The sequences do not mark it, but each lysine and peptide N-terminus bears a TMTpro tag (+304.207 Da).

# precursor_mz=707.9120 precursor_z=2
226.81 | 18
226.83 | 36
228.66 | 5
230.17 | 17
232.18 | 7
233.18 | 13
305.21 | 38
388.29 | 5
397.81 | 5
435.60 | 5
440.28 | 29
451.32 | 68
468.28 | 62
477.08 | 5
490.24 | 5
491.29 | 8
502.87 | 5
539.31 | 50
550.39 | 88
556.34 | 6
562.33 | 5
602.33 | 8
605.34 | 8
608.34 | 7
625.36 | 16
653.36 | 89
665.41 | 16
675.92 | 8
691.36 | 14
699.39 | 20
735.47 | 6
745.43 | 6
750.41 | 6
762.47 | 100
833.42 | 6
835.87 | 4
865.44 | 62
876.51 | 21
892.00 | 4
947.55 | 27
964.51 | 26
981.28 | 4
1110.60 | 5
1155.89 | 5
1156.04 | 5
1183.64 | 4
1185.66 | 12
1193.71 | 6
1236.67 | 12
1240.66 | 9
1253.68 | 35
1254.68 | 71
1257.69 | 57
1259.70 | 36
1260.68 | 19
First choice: YANPN(deam)VK
ID confidence: 99%
PTMs: deamidation on N5
Mass error: -1.3 ppm
Explained intensity: 57%
Bond coverage: 6 of 6
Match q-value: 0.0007
Source protein: Malate dehydrogenase (mdh, P61973)
Location: 121-127
Organism: Bdellovibrio bacteriovorus
Precursor neutral mass: 1413.809 Da
Order not fixed by the main ion series: none
Ion assignments:
226.81 | 18 <unknown>
226.83 | 36 <unknown>
228.66 | 5 <unknown>
230.17 | 17 <unknown>
232.18 | 7 <unknown>
233.18 | 13 <unknown>
305.21 | 38 <intact tag>
388.29 | 5 <unknown>
397.81 | 5 <unknown>
435.60 | 5 <unknown>
440.28 | 29 <a1>
451.32 | 68 <y1>
468.28 | 62 <b1>
477.08 | 5 <unknown>
490.24 | 5 <unknown>
491.29 | 8 <unknown>
502.87 | 5 <unknown>
539.31 | 50 <b2>
550.39 | 88 <y2>
556.34 | 6 <unknown>
562.33 | 5 <unknown>
602.33 | 8 <unknown>
605.34 | 8 <unknown>
608.34 | 7 <unknown>
625.36 | 16 <a3>
653.36 | 89 <b3>
665.41 | 16 <y3>
675.92 | 8 <unknown>
691.36 | 14 <unknown>
699.39 | 20 <unknown>
735.47 | 6 <unknown>
745.43 | 6 <unknown>
750.41 | 6 <b4>
762.47 | 100 <y4>
833.42 | 6 <unknown>
835.87 | 4 <unknown>
865.44 | 62 <b5>
876.51 | 21 <y5>
892.00 | 4 <unknown>
947.55 | 27 <y6>
964.51 | 26 <b6>
981.28 | 4 <unknown>
1110.60 | 5 <unknown>
1155.89 | 5 <unknown>
1156.04 | 5 <unknown>
1183.64 | 4 <unknown>
1185.66 | 12 <unknown>
1193.71 | 6 <unknown>
1236.67 | 12 <unknown>
1240.66 | 9 <unknown>
1253.68 | 35 <unknown>
1254.68 | 71 <unknown>
1257.69 | 57 <unknown>
1259.70 | 36 <unknown>
1260.68 | 19 <unknown>

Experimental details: Proteolytic enzyme: trypsin. The instrument used was Orbitrap Fusion Lumos.